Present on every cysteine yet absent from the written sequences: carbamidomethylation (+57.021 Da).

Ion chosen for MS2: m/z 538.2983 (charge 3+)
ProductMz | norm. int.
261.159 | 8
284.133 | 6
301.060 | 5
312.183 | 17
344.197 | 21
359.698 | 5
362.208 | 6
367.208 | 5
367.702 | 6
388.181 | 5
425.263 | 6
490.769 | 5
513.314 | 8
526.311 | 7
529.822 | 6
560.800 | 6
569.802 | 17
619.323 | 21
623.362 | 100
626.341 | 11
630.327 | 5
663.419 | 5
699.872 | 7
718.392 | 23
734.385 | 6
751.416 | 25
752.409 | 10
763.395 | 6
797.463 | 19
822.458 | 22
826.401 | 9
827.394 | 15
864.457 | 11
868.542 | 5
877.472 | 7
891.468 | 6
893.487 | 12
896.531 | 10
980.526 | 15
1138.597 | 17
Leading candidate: LTFLGTSAAQPTLHR
Confidence in the match: 0.99
PTMs: none; Formula: C72H117N21O21; Theoretical neutral mass: 1611.8733 Da; Error: -0.1 ppm; Share of listed intensity explained: 63%; From protein: Ribonuclease Z (rnz, Q1DEJ2); Position in protein: 6-20; Species: Myxococcus xanthus; Observed mass: 1611.873 Da
Assigned peaks: {"internal FL": 261.16, "y2": 312.18, "b3-H2O": 344.20, "b3": 362.21, "y6-H2O++": 367.21, "y6-NH3++": 367.70, "y3": 425.26, "y9++": 490.77, "y4": 526.31, "y11-H2O++": 560.80, "y11++": 569.80, "y5": 623.36, "y12++": 626.34, "y13++": 699.87, "y6-NH3": 734.39, "y6": 751.42, "y7": 822.46, "y8": 893.49, "y9": 980.53, "y11": 1138.60}

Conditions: The sample comes from Myxococcus xanthus. Sample details: material: cells; treatment: biotin 100 µM and cephalexin 35 µg/ml; time: 4 h; medium: 1% CTT liquid medium; extract: streptavidin enrichment of biotinylated proteins, on-bead tryptic digest. Proteins were proteolysed with trypsin. The measurements used Orbitrap Exploris 480 as the mass spectrometer and HCD for fragmentation.